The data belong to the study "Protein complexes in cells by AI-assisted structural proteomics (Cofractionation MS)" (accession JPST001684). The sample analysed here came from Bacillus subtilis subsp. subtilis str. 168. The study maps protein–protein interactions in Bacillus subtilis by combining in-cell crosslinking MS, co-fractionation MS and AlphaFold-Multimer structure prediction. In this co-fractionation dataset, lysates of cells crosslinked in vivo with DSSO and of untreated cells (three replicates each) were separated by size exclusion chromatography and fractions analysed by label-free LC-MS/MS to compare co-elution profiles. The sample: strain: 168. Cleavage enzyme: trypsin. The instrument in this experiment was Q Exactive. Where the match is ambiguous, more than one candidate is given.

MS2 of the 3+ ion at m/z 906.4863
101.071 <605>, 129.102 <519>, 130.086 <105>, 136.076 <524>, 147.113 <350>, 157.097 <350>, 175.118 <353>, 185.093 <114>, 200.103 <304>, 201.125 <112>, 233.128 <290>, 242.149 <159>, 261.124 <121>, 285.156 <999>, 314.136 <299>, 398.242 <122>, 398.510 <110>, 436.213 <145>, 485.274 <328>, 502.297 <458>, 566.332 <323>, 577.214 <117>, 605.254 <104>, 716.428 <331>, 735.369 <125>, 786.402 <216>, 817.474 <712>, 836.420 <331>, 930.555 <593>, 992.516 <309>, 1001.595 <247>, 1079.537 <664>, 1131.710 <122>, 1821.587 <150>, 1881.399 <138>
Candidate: GVQLSVVLDSNPYSEQAITTINQIK 0.90
PTMs: none; Calculated monoisotopic mass: 2716.4283 Da; Precursor mass error: +3.2 ppm; Explained intensity: 71%; Cleavages seen: 10 of 24; From protein: Putative membrane protein YdgH (ydgH, P96706); Position in protein: 651-675; Precursor neutral mass: 2716.437 Da; Stretches of unproven order: G1-V2, V6-Q16, T20-I21, N22-I24
Fragment matches:
101.071 <605> [imm(Q)], 129.102 <519> [a2], 130.086 <105> [y1-NH3], 136.076 <524> [imm(Y)], 147.113 <350> [y1], 157.097 <350> [b2], 175.118 <353> [none], 185.093 <114> [none], 200.103 <304> [int QA], 201.125 <112> [int LS], 233.128 <290> [int PY-CO], 242.149 <159> [int QL], 261.124 <121> [int PY], 285.156 <999> [b3], 314.136 <299> [none], 398.242 <122> [b4], 398.510 <110> [none], 436.213 <145> [none], 485.274 <328> [b5], 502.297 <458> [y4], 566.332 <323> [b6-H2O], 577.214 <117> [none], 605.254 <104> [int PYSEQ], 716.428 <331> [y6], 735.369 <125> [none], 786.402 <216> [none], 817.474 <712> [y7], 836.420 <331> [none], 930.555 <593> [y8], 992.516 <309> [none], 1001.595 <247> [y9], 1079.537 <664> [none], 1131.710 <122> [none], 1821.587 <150> [none], 1881.399 <138> [none]